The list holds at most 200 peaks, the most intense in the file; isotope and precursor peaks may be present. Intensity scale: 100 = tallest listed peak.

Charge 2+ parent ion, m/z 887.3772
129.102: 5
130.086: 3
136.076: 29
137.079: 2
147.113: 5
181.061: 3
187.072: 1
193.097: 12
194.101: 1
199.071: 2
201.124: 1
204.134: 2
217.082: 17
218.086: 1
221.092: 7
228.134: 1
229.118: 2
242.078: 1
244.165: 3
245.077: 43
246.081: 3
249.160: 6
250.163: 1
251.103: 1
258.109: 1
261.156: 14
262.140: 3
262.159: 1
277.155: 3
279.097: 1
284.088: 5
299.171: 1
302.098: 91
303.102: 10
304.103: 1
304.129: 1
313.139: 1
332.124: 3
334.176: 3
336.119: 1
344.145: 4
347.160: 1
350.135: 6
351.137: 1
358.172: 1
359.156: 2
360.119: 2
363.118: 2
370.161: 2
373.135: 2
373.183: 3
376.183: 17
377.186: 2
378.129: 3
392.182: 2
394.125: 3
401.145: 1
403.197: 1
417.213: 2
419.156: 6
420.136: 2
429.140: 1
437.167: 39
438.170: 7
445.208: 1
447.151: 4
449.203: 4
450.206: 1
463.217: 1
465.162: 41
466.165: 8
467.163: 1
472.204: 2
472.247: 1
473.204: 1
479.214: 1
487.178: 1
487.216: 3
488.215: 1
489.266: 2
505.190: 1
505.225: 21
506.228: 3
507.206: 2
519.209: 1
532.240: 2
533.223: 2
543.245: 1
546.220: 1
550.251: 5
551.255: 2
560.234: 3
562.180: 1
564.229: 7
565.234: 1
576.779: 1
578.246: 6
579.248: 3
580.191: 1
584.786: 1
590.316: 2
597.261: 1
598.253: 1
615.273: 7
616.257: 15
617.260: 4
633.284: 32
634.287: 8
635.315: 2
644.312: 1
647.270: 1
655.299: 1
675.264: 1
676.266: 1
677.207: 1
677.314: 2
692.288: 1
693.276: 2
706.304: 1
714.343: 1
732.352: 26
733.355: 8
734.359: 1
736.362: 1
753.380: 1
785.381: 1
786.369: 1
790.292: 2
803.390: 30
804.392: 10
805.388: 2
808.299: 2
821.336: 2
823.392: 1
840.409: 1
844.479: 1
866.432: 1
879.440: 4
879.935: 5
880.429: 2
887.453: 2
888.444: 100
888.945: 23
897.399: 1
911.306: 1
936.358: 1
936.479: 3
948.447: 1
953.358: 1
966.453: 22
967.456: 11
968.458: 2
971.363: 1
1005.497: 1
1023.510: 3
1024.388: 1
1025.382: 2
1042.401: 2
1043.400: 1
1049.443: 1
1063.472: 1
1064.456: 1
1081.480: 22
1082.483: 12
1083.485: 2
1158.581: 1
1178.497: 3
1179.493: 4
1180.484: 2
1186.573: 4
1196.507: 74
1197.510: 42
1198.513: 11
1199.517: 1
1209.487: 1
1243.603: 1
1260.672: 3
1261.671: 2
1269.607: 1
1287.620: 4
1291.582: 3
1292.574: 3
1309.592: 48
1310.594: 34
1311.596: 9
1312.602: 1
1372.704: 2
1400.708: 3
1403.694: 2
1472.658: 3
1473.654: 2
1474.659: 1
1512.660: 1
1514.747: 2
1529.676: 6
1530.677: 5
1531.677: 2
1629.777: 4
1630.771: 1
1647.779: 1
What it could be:
* DEGYIDDYAVQEDGGK (0.99)
Elemental formula: C75H108N18O32
Calculated mass: 1772.7377 Da
Intensity explained: 78%
Bonds covered: 14 of 15
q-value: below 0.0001
Species: Cupriavidus necator
Observed mass: 1772.740 Da
Residues whose order the peaks leave open: D1-E2
Peaks accounted for: y1 = 147.11, y2 = 204.13, y3 = 261.16, y4 = 376.18, y5 = 505.23, y6 = 633.28, y7 = 732.35, y8 = 803.39, y9 = 966.45, y10 = 1081.48, y11 = 1196.51, y12 = 1309.59, y12²⁺ = 655.30, y13 = 1472.66, y14 = 1529.68, b2 = 245.08, b3 = 302.10, b4 = 465.16, b5 = 578.25, b6 = 693.28, b7 = 808.30, b8 = 971.36, b9 = 1042.40, y1-H2O = 129.10, y1-NH3 = 130.09, y4-H2O = 358.17, y4-NH3 = 359.16, y5-H2O = 487.22, y6-H2O = 615.27, y6-NH3 = 616.26, y7-H2O = 714.34, y8-H2O = 785.38, y8-NH3 = 786.37, y9-H2O = 948.45, y10-H2O = 1063.47, y10-NH3 = 1064.46, y10-H2O²⁺ = 532.24, y11-H2O = 1178.50, y12-H2O = 1291.58, y12-NH3 = 1292.57, y14-NH3 = 1512.66, b3-H2O = 284.09, b4-H2O = 447.15, b5-H2O = 560.23, b6-H2O = 675.26, b7-H2O = 790.29, b8-H2O = 953.36, b9-H2O = 1024.39, a2 = 217.08, a4 = 437.17, a5 = 550.25, EG internal = 187.07, GY-CO internal = 193.10, ID-CO internal = 201.12, GY internal = 221.09, VQ internal = 228.13, ID internal = 229.12, YI-CO internal = 249.16, DY-CO internal = 251.10, QE internal = 258.11, YI internal = 277.16, DY internal = 279.10, AVQ internal = 299.17, EGY-H2O internal = 332.12, GYI internal = 334.18, IDD internal = 344.15, EGY internal = 350.14, QED internal = 373.14, YID internal = 392.18, DDY internal = 394.13, GYID internal = 449.20, EGYI internal = 463.22, VQED internal = 472.20, YIDD internal = 507.21, Imm-Y = 136.08, Imm-Y M+1 = 137.08, GY-CO internal M+1 = 194.10, a2 M+1 = 218.09, b2 M+1 = 246.08, YI-CO internal M+1 = 250.16, y3 M+1 = 262.16, b3 M+1 = 303.10, b3 M+2 = 304.10, EGY internal M+1 = 351.14, y4 M+1 = 377.19, a4 M+1 = 438.17, GYID internal M+1 = 450.21, b4 M+1 = 466.17, y5-H2O M+1 = 488.22, y5 M+1 = 506.23, a5 M+1 = 551.26, b5 M+1 = 579.25, y6-NH3 M+1 = 617.26, y6 M+1 = 634.29, b6-H2O M+1 = 676.27, y7 M+1 = 733.36, y7 M+2 = 734.36, y8 M+1 = 804.39, y8 M+2 = 805.39, y9 M+1 = 967.46, y9 M+2 = 968.46, b9 M+1 = 1043.40, y10 M+1 = 1082.48, y10 M+2 = 1083.49, y11-H2O M+1 = 1179.49, y11 M+1 = 1197.51, y11 M+2 = 1198.51, y11 M+3 = 1199.52, y12 M+1 = 1310.59, y12 M+2 = 1311.60, y12 M+3 = 1312.60, y13 M+1 = 1473.65, y13 M+2 = 1474.66, y14 M+1 = 1530.68, y14 M+2 = 1531.68

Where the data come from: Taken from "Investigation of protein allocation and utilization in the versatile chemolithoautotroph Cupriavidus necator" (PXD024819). The sample is from Cupriavidus necator H16. Sample details: strain: H16 (DSM 428); genome: GCA_000009285.2; material: whole cells; setting: chemostat steady state; medium: minimal medium, ammonium limitation (fructose carbon source); dilution rate: 0.20 per hour. Digest: trypsin. How were the spectra acquired? On Q Exactive HF, using HCD.